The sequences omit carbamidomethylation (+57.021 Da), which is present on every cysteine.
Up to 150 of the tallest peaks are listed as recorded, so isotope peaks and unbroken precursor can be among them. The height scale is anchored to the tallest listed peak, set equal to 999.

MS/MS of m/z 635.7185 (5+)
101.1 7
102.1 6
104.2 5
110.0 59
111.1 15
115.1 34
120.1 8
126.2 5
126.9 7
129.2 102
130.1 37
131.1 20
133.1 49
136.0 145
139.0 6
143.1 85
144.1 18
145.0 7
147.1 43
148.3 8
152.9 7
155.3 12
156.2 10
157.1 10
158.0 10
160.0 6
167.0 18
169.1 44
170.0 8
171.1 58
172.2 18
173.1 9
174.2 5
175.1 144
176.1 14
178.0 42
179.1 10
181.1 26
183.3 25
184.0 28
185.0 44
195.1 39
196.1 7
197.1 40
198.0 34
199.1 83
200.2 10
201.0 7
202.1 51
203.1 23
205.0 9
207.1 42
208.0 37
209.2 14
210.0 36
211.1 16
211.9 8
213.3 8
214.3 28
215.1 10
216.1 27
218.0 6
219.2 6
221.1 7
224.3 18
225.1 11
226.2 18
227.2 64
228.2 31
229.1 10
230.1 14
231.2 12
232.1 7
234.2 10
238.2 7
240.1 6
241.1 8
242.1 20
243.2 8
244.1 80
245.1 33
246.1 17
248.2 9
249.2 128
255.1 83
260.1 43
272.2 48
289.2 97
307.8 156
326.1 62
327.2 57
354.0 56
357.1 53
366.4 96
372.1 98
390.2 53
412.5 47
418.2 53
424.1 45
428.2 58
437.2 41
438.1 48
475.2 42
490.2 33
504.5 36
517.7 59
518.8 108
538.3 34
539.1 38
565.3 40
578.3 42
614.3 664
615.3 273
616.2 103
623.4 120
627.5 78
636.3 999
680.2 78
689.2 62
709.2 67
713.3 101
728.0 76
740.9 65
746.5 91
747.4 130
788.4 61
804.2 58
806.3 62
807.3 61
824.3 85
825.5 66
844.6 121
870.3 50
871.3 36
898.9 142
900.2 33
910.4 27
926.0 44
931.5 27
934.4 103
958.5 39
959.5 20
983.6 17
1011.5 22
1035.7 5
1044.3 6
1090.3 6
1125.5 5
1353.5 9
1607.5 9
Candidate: LYCQTTGLGGSAVAGHASDKIENMVPVKDR (secure, 99%)
Mods: only the fixed ones
Matched intensity: 33%
Bonds covered: 13 of 29
Order not fixed by the main ion series: L1-C3, T5-G7, L8-G9, G10-A12, G15-E22, P26-V27, K28-D29
Peak labels: 614.3 = y5; 615.3 = y5 13C; 307.8 = y5++; 136.0 = immonium Y; 175.1 = y1; 898.9 = y16++; 249.2 = a2; 844.6 = y7; 623.4 = y17+++; 934.4 = y17++; 713.3 = y6; 824.3 = b7; 728.0 = y21+++; 806.3 = b7-H2O; 110.0 = immonium H; 418.2 = y3; 437.2 = b3; 565.3 = b4; 958.5 = y8; 959.5 = y8 13C; 983.6 = y18++

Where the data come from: Digestion was done with trypsin. Mass spectrometer used: Orbitrap Fusion Lumos. Fragment tolerance: 0.5 m/z.